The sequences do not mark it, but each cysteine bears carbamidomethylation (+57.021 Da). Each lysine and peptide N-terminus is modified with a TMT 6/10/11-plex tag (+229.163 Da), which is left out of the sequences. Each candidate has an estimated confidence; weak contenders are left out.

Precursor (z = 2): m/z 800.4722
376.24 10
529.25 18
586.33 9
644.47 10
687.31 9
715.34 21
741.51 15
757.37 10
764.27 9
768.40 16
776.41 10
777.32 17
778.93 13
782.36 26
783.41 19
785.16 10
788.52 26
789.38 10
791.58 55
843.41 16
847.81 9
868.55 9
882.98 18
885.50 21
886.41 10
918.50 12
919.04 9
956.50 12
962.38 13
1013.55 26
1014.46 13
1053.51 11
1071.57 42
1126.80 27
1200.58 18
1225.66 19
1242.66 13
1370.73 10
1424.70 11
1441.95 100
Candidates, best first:
* GLEGEQLGIVSLR (confidence 99%)
Calculated monoisotopic mass: 1598.9195 Da; Precursor mass error: +6.5 ppm; Intensity explained: 43%; Cleavages seen: 8 of 12; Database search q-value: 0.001; Protein: Translation initiation factor IF-3 (infC, P0A709); Species: Escherichia coli; Peptide ends: one end was not made by the enzyme
Peak identities:
- y6+, 644.47
- y7+, 757.37
- y8+, 885.50
- y10+, 1071.57
- y11+, 1200.58
- b3+, 529.25
- b4+, 586.33
- b5+, 715.34
- b6+, 843.41
- b7+, 956.50
- b8+, 1013.55
- b10+, 1225.66
- y8-NH3+, 868.55
- a5+, 687.31
- prec-H2O++, 791.58
- y8+ 13C, 886.41
- b8+ 13C, 1014.46

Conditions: The specimen is from Escherichia coli. Protease: trypsin. Setup: Orbitrap Fusion, CID. MS2 resolution: low (0.5 m/z tolerance).